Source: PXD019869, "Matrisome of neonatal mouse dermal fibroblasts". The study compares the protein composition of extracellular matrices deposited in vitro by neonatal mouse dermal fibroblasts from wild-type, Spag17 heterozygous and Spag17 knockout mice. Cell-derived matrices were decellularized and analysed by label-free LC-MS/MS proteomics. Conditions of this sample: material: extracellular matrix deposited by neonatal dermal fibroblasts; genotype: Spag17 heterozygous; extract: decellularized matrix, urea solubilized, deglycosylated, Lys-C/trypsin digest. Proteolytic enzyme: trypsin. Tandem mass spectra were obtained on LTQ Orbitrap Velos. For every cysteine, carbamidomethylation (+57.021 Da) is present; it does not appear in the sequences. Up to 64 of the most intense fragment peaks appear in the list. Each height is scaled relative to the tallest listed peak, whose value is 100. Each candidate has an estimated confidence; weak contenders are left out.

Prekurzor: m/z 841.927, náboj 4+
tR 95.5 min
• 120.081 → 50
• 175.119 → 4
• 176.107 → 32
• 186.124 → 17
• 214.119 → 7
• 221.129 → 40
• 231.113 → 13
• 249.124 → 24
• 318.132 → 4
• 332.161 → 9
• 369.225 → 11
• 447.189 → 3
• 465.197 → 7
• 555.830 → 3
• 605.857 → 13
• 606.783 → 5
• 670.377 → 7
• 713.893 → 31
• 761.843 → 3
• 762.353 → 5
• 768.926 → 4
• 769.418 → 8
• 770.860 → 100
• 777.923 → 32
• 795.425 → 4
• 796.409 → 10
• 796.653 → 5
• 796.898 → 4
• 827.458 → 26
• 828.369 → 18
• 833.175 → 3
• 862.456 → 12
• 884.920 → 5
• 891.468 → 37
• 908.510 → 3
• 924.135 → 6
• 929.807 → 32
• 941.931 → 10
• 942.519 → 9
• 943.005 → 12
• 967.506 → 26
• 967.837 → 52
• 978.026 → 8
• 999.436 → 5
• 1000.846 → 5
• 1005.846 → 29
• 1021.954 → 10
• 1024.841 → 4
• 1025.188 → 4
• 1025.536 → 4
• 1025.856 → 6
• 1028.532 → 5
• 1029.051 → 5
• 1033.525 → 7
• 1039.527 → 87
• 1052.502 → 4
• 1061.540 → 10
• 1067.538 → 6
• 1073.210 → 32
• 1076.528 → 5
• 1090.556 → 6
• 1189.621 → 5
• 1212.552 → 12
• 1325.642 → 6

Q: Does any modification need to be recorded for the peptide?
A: No, none.

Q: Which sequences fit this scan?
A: FTTDLDSPREFTATEVQSETALLTWRPPR - confident

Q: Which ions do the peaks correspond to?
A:
y1 +R: 175.119
y3 +PP: 369.225
y10++: 605.857
y11++ +E: 670.377
y12++ +S: 713.893
y13++ +Q: 777.923
y14++ +V: 827.458
y17++ +ATE: 978.026
y22+++: 862.456
y23+++ +S: 891.468
y24+++ +D: 929.807
y25+++ +L: 967.506
y26+++ +D: 1005.846
y27+++ +T: 1039.527
y28+++ +T: 1073.210
b2 +FT: 249.124
b4 +TD: 465.197
y6-NH3: 795.425
y7-NH3: 908.510
y13-H2O++: 768.926
y13-NH3++: 769.418
b2-H2O: 231.113
b3-H2O: 332.161
b4-H2O: 447.189
a2: 221.129
internal-TTD: 318.132
Imm-F: 120.081
y25+++ iso1: 967.837

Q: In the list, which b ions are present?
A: b2 and b4.